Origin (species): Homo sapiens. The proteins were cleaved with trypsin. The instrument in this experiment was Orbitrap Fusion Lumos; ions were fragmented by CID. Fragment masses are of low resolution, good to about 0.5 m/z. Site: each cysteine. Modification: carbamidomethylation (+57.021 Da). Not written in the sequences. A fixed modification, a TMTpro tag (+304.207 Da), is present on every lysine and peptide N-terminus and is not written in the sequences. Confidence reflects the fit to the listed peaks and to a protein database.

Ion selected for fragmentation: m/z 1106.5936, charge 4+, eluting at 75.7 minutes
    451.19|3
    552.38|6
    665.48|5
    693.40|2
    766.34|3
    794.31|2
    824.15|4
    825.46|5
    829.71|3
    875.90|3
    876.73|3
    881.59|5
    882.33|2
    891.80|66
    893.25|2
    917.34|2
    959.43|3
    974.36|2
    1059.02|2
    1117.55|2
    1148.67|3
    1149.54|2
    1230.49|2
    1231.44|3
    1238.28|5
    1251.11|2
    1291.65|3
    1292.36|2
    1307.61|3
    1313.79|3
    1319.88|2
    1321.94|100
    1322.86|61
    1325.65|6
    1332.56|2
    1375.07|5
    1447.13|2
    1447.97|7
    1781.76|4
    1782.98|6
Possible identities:
1. YGIGEPLESGPVTACNPYKPPGPPSTPEVSAITK 0.90
Modifications: only the fixed ones
Monoisotopic mass: 4422.3603 Da
Error: -3.4 ppm
Share of listed intensity explained: 58%
Backbone bonds with an ion: 9 of 33
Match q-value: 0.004
Protein: Titin (TTN, Q8WZ42)
Residues: 25809-25842
Neutral mass: 4422.345 Da
Residues whose order the peaks leave open: Y1-G10, P11-A14, C15-K19, P23-T26, P27-A31
Assignments: 1321.94 = b19^2; 891.80 = y15^2; 552.38 = y2; 665.48 = y3; 1375.07 = y20^2; 1781.76 = y15; 1307.61 = b10; 1148.67 = y8; 451.19 = y1; 1447.13 = b22^2; 794.31 = y13^2; 1149.54 = y8 13C